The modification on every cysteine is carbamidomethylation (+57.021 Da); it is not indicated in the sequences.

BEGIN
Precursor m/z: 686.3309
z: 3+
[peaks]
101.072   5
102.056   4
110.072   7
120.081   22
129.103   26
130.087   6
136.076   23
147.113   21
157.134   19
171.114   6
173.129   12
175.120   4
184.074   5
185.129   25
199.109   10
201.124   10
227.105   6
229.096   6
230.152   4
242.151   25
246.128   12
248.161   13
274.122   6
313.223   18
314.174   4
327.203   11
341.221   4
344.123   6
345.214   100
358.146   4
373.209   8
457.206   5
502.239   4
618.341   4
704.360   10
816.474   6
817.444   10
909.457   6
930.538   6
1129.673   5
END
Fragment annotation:
| m/z | ion |
|---|---|
| 147.113 | y1 +K |
| 248.161 | y2 +T |
| 704.360 | y6 |
| 817.444 | y7 +L |
| 930.538 | y8 +L |
| 274.122 | b2 +CL |
| 502.239 | b4 +LD |
| 129.103 | y1-H2O |
| 130.087 | y1-NH3 |
| 230.152 | y2-H2O |
| 246.128 | a2 |
| 341.221 | LLN internal |
| 344.123 | NND internal |
| 457.206 | LNND internal |
| 136.076 | immonium Y |
Top candidate: CLLDYYNNALLNNDITK, 0.90
PTMs: only the fixed ones | Monoisotopic mass: 2055.9935 Da | Precursor mass error: -11.0 ppm | Matched intensity: 32% | Stretches of unproven order: C1-L2, L3-D4, Y5-A9, N12-I15

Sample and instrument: Species: Neurospora crassa. The sample: strain: FGSC 2489; genotype: wild type; medium: Vogel's salts, pre-grown on 2% sucrose; treatment: cellobiose; dose: 0.5%; time: 2 minute. Proteins were digested with trypsin. Measurements were performed with Q Exactive as the instrument.